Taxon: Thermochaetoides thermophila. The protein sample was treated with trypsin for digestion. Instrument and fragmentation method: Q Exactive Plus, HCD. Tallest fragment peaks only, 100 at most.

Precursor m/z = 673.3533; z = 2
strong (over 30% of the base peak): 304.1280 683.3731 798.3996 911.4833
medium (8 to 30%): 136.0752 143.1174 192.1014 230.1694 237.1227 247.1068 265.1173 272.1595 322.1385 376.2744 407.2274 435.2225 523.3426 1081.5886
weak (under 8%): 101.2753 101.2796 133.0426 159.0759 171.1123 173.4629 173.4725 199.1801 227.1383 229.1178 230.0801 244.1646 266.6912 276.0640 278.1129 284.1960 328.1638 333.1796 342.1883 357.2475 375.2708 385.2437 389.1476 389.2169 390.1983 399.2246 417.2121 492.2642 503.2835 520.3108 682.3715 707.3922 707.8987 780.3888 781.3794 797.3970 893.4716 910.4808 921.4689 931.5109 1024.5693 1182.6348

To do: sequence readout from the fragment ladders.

For precursor m/z 673.3533 and charge 2+: neutral mass 1344.692 Da.

y ions, from the C-terminus, starting at water plus a proton (19.018):
y1 376.2744: +357.2566 = K(+229.16)
y2 523.3426: +147.0682 = F
y3 683.3731: +160.0305 = C(+57.02)
y4 798.3996: +115.0265 = D
y5 911.4833: +113.0837 = L/I
y6 1024.5693: +113.0860 = L/I
y7 1081.5886: +57.0193 = G
y8 1182.6348: +101.0462 = T
Intact peptide (MH+) less the final y ion: 163.06 = Y

From the N-terminus, the b series, with one proton (1.007) as its origin:
b2 265.1173: +264.1100 = possibly T + Y (order not shown)
b3 322.1385: +57.0212 = G
b4 435.2225: +113.0840 = L/I

The match is YTGIIDC(+57.02)FK(+229.16) (calculated mass 1344.695 Da). The masses do not tell L from I, so that choice is not read from the ladders.

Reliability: 0.99
Ion assignments:
- Imm-C(cam), 133.0426
- Imm-Y, 136.0752
- int. GI-CO, 143.1174
- int. TG, 159.0759
- int. GI, 171.1123
- int. ID, 229.1178
- whole tag, 230.1694
- a2, 237.1227
- b2-H2O, 247.1068
- b2, 265.1173
- int. TGI, 272.1595
- int. DC(+57.02), 276.0640
- int. GII, 284.1960
- b3-H2O, 304.1280
- b3, 322.1385
- y1, 376.2744
- int. TGII, 385.2437
- int. IDC(+57.02), 389.1476
- int. GIID, 399.2246
- a4, 407.2274
- b4-H2O, 417.2121
- b4, 435.2225
- y2, 523.3426
- y3, 683.3731
- y4-H2O, 780.3888
- y4-NH3, 781.3794
- y4, 798.3996
- y5-H2O, 893.4716
- y5, 911.4833
- y6, 1024.5693
- y7, 1081.5886
- y8, 1182.6348